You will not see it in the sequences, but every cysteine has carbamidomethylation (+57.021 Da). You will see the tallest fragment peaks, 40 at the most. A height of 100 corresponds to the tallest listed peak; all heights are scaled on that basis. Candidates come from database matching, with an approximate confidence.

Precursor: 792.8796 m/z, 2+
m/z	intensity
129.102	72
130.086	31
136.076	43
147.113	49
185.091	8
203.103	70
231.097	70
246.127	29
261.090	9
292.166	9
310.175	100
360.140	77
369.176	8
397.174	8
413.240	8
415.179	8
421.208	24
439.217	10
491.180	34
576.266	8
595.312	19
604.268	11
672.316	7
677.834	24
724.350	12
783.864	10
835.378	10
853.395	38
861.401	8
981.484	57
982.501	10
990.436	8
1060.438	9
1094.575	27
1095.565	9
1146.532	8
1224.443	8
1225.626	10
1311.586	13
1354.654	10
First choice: TEEMLKEEGVEYK, firm
Molecular formula: C68H109N15O26S
Calculated monoisotopic mass: 1583.7389 Da
Bond coverage: 10 of 12
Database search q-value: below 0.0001
From protein: Dihydrolipoyl dehydrogenase (NEMVEDRAFT_v1g177276, A7RFT6)
Taxon: Nematostella vectensis
Assignments: 147.113 y1+; 310.175 y2+; 439.217 y3+; 595.312 y5+; 724.350 y6+; 853.395 y7+; 981.484 y8+; 1094.575 y9+; 1225.626 y10+; 1354.654 y11+; 677.834 y11++; 231.097 b2+; 360.140 b3+; 491.180 b4+; 604.268 b5+; 861.401 b7+; 990.436 b8+; 1146.532 b10+; 129.102 y1-H2O+; 130.086 y1-NH3+; 292.166 y2-H2O+; 421.208 y3-H2O+; 835.378 y7-H2O+; 203.103 a2+; 576.266 a5+; 783.864 precursor-H2O++; 261.090 int. EM; 415.179 int. EEGV; 136.076 imm. Y

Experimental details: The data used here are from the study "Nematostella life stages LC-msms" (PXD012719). The sample material stems from Nematostella vectensis. Proteins were subjected to digestion with trypsin. MS/MS on Q Exactive, fragmentation by HCD.